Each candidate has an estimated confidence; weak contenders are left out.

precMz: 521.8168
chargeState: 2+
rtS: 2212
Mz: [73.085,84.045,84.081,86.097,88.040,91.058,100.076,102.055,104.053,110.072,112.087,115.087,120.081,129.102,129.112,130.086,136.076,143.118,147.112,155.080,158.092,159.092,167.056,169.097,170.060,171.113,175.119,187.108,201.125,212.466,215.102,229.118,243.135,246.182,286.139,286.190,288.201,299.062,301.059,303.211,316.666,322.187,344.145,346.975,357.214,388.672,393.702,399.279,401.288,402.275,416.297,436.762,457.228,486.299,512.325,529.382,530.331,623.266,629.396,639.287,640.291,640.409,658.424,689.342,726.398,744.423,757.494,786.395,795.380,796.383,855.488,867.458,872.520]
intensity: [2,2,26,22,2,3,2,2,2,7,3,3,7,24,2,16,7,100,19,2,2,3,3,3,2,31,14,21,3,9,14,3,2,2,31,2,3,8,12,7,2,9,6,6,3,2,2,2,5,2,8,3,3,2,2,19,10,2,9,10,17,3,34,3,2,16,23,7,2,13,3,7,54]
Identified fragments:
  147.112 y1
  303.211 y2
  416.297 y3
  529.382 y4
  658.424 y5
  757.494 y6
  872.520 y7
  436.762 y7++
  486.299 y8++
  171.113 b2
  286.139 b3
  129.102 y1-H2O
  130.086 y1-NH3
  286.190 y2-NH3
  640.409 y5-H2O
  855.488 y7-NH3
  143.118 a2
  187.108 int VD-CO
  201.125 int VE-CO
  215.102 int VD
  229.118 int VE
  243.135 int EL
  344.145 int DVE
  457.228 int DVEL
  84.045 immonium E-H2O
  84.081 immonium K-NH3
  86.097 immonium L/I
  88.040 immonium D
  102.055 immonium E
  112.087 immonium R-NH3
  129.112 immonium R
Matches:
1. AVDVELLRK: 99%
Mods: none
Chemical formula: C46H83N13O14
Cleavages seen: 8 of 8
Protein match: Probable periplasmic serine endoprotease DegP-like (HYPDE_23893, N0AZB7)
Protein positions: 347-355
Measured neutral mass: 1041.619 Da

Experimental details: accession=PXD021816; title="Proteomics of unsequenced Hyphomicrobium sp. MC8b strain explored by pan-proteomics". The material is from Hyphomicrobium sp. MC8b. Experimental condition: strain: MC8b; material: cells; medium: mineral minimal medium; time: exponential phase; genome: PRJEB40967. Digest: trypsin. MS used: Q Exactive HF.